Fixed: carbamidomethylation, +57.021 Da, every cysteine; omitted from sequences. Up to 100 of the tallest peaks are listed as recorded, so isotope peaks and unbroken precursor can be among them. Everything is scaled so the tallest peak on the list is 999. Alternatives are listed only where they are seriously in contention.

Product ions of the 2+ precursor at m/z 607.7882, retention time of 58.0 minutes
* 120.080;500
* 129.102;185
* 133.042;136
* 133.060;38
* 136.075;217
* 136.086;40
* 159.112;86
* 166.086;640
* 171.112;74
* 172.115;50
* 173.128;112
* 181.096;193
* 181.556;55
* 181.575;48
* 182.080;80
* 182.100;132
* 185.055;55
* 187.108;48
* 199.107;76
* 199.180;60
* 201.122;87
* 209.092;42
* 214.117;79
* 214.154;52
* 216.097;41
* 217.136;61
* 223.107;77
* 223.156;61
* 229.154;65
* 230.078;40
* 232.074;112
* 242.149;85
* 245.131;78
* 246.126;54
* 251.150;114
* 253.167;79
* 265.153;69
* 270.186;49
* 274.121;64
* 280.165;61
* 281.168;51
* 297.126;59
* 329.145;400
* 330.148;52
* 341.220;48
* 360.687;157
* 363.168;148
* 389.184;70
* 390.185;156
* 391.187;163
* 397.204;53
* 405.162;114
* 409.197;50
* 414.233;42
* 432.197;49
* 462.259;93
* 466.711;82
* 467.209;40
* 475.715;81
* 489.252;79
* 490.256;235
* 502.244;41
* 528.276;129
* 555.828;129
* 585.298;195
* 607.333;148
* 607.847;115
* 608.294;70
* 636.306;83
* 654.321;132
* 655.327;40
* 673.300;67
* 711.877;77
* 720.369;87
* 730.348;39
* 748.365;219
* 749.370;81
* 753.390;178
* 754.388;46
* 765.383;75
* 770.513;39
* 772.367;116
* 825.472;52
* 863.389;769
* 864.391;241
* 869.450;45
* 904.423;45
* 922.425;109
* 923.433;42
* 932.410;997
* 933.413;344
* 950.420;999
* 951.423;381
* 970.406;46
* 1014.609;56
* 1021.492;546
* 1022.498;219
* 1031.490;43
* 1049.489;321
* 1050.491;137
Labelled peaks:
120.08 imm. F
136.08 imm. Y
159.11 internal SV-CO
166.09 y1
187.11 internal SV
253.17 b2-NH3
265.15 y2
432.20 b7++
466.71 b8-H2O++
467.21 b8-H2O++ isotope
475.72 b8++
528.28 b4
585.30 b5
720.37 a6
730.35 b6-H2O
748.37 b6
749.37 b6 isotope
863.39 b7
864.39 b7 isotope
922.43 a8
923.43 a8 isotope
932.41 b8-H2O
933.41 b8-H2O isotope
950.42 b8
951.42 b8 isotope
1021.49 a9
1022.50 a9 isotope
1031.49 b9-H2O
1049.49 b9
1050.49 b9 isotope
Proposed peptide: IREEGYDSVF (very high, 99%)
PTMs: none | Precursor error: +0.3 ppm | Explained intensity: 56% | Bond coverage: 6 of 9 | Protein: N-acylneuraminate cytidylyltransferase (CMAS, Q8NFW8) | Organism: Homo sapiens | Precursor neutral mass: 1213.562 Da | Cleavage: one end was not made by the enzyme

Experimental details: The specimen is from Homo sapiens. Protease used: chymotrypsin. The mass spectrometer used was Orbitrap Eclipse, with HCD as the fragmentation method.